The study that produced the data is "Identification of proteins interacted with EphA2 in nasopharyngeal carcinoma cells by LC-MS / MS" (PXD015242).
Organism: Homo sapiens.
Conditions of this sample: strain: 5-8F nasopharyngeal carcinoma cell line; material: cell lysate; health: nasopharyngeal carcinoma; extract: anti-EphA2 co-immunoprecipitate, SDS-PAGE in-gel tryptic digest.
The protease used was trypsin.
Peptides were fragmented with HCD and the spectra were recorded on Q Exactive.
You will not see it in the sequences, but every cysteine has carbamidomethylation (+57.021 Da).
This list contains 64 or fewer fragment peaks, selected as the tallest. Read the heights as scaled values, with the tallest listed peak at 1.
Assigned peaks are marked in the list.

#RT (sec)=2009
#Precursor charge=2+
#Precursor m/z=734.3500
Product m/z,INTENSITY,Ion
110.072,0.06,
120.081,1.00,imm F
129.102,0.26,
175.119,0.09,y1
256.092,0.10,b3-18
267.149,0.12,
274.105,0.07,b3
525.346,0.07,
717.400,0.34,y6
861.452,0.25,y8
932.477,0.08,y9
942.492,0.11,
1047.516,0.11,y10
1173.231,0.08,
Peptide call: DGTFDAGSPGFQLR
Chance of being right: 90%
Competing matches: nothing close
Mods: none
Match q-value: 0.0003
Protein match: Nephrocystin-4 (NPHP4, O75161)
Taxon: Homo sapiens
Measured neutral mass: 1466.685 Da